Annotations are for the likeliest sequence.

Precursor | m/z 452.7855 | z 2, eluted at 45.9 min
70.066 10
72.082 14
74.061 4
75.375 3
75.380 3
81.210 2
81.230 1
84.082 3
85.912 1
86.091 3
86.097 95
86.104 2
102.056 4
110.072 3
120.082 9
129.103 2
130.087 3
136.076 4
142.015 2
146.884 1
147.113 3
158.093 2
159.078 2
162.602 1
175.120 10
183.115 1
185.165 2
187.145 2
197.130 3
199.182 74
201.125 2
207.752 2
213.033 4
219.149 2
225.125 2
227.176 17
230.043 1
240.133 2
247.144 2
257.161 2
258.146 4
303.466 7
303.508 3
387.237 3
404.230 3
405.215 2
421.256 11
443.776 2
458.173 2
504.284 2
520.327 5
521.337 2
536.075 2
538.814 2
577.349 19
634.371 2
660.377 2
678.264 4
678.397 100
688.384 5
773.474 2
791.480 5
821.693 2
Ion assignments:
| m/z | ion |
|---|---|
| 175.120 | y1 |
| 421.256 | y3 |
| 520.327 | y4 |
| 577.349 | y5 |
| 678.397 | y6 |
| 791.480 | y7 |
| 227.176 | b2 |
| 158.093 | y1-NH3 |
| 257.161 | y2-NH3 |
| 404.230 | y3-NH3 |
| 773.474 | y7-H2O |
| 387.237 | y7-H2O^2 |
| 199.182 | a2 |
| 443.776 | p-H2O^2 |
| 159.078 | int. TG |
| 219.149 | int. VF-CO |
| 247.144 | int. VF |
| 258.146 | int. TGV |
| 405.215 | int. TGVF |
| 72.082 | Imm-V |
| 74.061 | Imm-T |
| 86.097 | Imm-L/I |
| 120.082 | Imm-F |
Sequences that fit:
- LITGVFVR (prob. 0.99)
Mods: none; Bond coverage: 6 of 7; Protein match: PDZ and LIM domain protein Zasp (Zasp52, A1ZA47); Residues: 288-295; Residues the ladder does not order: F6-V7

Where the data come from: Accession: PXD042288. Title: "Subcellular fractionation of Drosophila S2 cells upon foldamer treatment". Source organism: Drosophila melanogaster. Experimental condition: material: cultured cells; medium: Schneider's Drosophila medium; time: 48 h. For digestion, trypsin was used. Measured on Q Exactive HF (HCD).